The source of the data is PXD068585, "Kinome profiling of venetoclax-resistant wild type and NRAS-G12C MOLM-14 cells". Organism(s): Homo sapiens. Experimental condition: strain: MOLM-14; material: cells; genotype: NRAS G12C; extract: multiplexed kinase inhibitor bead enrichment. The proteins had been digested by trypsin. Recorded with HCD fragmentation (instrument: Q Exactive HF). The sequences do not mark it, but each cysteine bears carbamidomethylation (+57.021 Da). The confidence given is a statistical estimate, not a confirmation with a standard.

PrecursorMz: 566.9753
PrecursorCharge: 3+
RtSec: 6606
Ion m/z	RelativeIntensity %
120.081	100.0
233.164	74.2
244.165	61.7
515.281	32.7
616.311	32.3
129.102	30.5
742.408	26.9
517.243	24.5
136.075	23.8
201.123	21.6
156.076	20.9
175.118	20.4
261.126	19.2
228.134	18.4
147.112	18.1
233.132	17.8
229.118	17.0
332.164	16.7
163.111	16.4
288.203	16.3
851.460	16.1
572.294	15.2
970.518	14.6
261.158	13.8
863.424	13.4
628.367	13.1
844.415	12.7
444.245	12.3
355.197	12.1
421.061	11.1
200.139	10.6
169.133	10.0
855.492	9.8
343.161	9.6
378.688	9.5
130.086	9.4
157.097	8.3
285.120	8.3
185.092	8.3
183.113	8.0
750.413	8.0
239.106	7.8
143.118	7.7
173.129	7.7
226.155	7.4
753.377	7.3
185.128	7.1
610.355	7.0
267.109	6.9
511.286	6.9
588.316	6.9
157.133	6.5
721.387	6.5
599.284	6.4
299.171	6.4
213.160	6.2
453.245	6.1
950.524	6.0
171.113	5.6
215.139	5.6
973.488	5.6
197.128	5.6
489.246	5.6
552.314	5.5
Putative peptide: M[Oxidation]IAGQVLDINLAAEPK [very high]
Elemental formula: C74H127N19O24S; Calculated monoisotopic mass: 1697.9022 Da; Explained intensity: 43%; Bond coverage: 12 of 15; Source protein: Heterogeneous nuclear ribonucleoproteins C1/C2 (HNRNPC, P07910); Protein positions: 74-89; Precursor neutral mass: 1697.904 Da
Peak annotations:
- 129.10: y1-H2O
- 130.09: y1-NH3
- 147.11: y1
- 197.13: b2-CH4SO
- 226.16: y2-H2O
- 233.13: a2
- 244.17: y2
- 261.13: b2
- 299.17: internal-NLA
- 332.16: b3
- 343.16: internal-DIN
- 355.20: y3-H2O
- 444.25: y4
- 453.25: b5-CH4SO
- 489.25: a5
- 515.28: y5
- 517.24: b5
- 552.31: b6-CH4SO
- 588.32: a6
- 599.28: b6-NH3
- 610.36: y6-H2O
- 616.31: b6
- 628.37: y6
- 742.41: y7
- 844.42: b8
- 855.49: y8
- 970.52: y9